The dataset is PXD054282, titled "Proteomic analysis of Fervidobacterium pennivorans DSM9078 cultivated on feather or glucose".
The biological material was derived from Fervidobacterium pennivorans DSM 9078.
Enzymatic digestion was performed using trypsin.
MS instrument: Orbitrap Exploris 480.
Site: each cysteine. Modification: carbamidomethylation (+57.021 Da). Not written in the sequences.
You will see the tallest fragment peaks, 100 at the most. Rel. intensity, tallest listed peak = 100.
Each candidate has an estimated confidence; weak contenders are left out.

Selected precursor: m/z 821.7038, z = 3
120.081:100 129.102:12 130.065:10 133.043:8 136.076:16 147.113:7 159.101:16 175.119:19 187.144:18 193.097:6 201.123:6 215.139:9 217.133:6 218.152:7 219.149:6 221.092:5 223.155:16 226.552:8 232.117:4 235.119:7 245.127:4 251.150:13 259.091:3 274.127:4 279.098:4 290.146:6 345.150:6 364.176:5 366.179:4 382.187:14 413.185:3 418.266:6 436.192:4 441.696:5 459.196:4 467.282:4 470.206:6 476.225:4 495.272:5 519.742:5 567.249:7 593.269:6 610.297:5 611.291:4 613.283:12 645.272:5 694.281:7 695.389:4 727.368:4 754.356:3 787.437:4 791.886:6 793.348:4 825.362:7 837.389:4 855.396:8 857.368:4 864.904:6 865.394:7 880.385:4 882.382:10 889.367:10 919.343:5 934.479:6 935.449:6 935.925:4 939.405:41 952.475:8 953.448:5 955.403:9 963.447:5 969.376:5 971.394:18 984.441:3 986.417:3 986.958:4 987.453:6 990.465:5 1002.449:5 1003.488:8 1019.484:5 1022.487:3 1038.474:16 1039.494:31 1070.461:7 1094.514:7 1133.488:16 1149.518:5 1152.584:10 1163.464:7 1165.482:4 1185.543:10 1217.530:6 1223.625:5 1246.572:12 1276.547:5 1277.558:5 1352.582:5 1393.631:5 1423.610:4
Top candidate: none found
Observed mass: 2462.090 Da